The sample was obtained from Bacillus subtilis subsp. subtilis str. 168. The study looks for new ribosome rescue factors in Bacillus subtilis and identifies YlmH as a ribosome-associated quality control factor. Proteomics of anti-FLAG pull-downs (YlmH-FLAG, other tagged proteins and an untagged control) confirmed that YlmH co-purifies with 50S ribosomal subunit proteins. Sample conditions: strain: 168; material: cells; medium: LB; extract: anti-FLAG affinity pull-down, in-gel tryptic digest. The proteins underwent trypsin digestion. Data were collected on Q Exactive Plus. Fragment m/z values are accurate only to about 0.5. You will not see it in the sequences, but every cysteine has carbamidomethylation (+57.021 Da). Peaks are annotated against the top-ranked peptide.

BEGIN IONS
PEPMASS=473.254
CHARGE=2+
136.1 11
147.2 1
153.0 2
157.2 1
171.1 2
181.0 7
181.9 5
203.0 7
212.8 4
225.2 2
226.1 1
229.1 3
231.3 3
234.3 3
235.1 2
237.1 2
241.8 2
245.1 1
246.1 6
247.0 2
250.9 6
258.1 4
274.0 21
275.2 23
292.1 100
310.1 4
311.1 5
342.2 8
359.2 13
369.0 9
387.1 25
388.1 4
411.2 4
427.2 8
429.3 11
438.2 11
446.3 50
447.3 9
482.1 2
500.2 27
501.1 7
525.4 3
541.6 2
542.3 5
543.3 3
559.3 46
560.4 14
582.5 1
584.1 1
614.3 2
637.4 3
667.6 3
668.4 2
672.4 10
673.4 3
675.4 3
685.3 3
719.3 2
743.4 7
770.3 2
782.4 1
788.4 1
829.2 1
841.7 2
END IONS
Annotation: 446.3 is y4, 559.3 is y5 +L, 672.4 is y6 +I, 743.4 is y7 +A, 203.0 is b2 +SD, 274.0 is b3 +A, 387.1 is b4 +I, 500.2 is b5 +L, 685.3 is b7 +GQ, 542.3 is y5-17, 369.0 is b4-18, 246.1 is a3, 359.2 is a4, 388.1 is b4 M+1, 447.3 is y4 M+1, 501.1 is b5 M+1, 560.4 is y5 M+1, 673.4 is y6 M+1
Match: SDAILGQNK
ID confidence: 99%
Modifications: none
Chemical formula: C39H68N12O15
Theoretical neutral mass: 944.4927 Da
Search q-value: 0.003
Organism: Bacillus subtilis
Order not fixed by the main ion series: S1-D2, G6-Q7, N8-K9